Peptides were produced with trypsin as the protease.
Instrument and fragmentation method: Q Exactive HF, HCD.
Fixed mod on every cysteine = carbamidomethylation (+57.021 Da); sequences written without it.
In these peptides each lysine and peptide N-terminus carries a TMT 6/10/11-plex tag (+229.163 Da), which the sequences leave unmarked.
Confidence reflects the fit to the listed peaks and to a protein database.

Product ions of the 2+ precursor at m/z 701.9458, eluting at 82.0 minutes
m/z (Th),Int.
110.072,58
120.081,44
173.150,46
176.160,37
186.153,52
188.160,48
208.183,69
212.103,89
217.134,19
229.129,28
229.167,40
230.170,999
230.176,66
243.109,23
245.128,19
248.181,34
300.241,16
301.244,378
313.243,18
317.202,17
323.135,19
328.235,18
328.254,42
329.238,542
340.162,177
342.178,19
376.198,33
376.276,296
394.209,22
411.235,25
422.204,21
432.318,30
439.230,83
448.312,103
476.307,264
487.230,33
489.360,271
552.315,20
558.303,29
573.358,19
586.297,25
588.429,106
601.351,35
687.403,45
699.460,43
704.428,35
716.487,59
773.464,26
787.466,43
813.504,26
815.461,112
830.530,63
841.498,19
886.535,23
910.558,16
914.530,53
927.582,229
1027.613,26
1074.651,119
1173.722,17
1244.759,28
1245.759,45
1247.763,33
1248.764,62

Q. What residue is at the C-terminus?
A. K = lysine.

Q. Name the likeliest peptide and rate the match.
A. VFPNQVLK - firm

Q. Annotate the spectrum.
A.
230.170 → intact tag
329.238 → b1
301.244 → a1
376.276 → y1
489.360 → y2
476.307 → b2
927.582 → y6
340.162 → internal PNQ
1074.651 → y7
815.461 → b5
588.429 → y3
448.312 → a2
212.103 → internal PN
439.230 → internal PNQV
830.530 → y5
716.487 → y4
914.530 → b6
687.403 → b4
120.081 → immonium F
787.466 → a5
699.460 → y4-NH3
487.230 → internal FPNQ
813.504 → y5-NH3
1027.613 → b7
243.109 → internal NQ
886.535 → a6
552.315 → internal PNQVL
342.178 → internal NQV
245.128 → internal FP
573.358 → b3
217.134 → internal FP-CO
910.558 → y6-NH3